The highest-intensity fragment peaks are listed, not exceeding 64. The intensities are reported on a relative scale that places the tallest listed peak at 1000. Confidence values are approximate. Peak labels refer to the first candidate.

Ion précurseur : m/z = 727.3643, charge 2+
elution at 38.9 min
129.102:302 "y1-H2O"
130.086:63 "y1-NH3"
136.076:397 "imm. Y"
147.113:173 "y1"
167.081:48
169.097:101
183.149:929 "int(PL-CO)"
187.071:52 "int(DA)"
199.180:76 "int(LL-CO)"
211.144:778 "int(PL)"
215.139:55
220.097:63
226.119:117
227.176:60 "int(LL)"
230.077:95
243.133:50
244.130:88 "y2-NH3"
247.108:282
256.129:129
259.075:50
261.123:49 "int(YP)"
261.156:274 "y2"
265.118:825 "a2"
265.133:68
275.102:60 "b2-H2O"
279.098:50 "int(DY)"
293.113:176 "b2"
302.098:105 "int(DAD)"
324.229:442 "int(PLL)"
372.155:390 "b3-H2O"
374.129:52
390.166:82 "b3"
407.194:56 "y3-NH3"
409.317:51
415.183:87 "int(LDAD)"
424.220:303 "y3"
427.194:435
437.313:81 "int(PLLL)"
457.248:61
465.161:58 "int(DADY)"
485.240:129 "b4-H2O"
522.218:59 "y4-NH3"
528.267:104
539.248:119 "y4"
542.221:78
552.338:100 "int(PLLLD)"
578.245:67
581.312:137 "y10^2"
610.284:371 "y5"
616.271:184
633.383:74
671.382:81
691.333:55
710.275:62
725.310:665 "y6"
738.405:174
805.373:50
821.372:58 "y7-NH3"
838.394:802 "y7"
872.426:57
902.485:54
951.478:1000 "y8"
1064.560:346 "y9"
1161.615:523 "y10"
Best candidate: EYPLLLDADYNK
Match probability: 99%
PTMs: none; Chemical formula: C67H100N14O22; Precursor error: +0.3 ppm; Explained intensity: 79%; Backbone bonds with an ion: 10 of 11; Protein's organism: Flavobacterium johnsoniae; Neutral mass: 1452.714 Da; Residues whose order the peaks leave open: E1-Y2

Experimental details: The sample material stems from Flavobacterium johnsoniae UW101. The sample: strain: UW101; extract: SDS-PAGE gel bands, trypsin digest. The peptides result from digestion with trypsin. Measured on Orbitrap Fusion Lumos.